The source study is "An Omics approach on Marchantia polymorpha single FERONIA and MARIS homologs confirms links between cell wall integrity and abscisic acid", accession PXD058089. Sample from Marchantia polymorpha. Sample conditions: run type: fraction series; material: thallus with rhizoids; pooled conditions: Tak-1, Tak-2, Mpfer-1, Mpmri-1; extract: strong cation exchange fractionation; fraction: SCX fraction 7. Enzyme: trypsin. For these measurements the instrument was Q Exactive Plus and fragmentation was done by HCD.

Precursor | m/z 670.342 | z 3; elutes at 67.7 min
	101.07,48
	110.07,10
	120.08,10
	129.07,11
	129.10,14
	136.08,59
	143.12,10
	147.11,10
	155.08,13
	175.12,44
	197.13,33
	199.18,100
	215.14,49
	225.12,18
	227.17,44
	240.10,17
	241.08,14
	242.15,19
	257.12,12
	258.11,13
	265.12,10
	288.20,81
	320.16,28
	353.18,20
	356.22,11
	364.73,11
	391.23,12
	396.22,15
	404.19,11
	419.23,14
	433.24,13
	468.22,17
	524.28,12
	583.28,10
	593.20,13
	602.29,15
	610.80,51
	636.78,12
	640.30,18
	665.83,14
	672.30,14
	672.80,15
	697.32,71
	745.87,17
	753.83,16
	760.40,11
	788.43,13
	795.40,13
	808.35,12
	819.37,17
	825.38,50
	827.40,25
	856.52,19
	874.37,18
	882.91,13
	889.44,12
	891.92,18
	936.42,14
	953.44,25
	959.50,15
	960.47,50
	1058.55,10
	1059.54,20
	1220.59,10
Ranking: {"LLEYGNM[Oxidation]LVAEQDN[Deamidated]VKR": "60%", "LLEYGNM[Oxidation]LVAEQ[Deamidated]DNVKR": "30%"}
Too few site-determining ions to place the modification firmly.
What each peak is for the first candidate: {"immonium Q": 101.07, "immonium Y": 136.08, "y1": 175.12, "a2": 199.18, "b2": 227.17, "b3": 356.22, "y13^2": 745.87, "y6": 760.40, "y14-CH4SO^2": 795.40, "b7-H2O": 819.37, "y14^2": 827.40, "y15-H2O^2": 882.91, "y7": 889.44, "y15^2": 891.92, "y8": 960.47, "y9": 1059.54}
Probably co-isolated: VGYVLQQPGIQQGGSASYR [z=3] - b3 320.16, y5 583.28, y6 640.30, y7 697.32, b7 788.43, y8 825.38, y9 953.44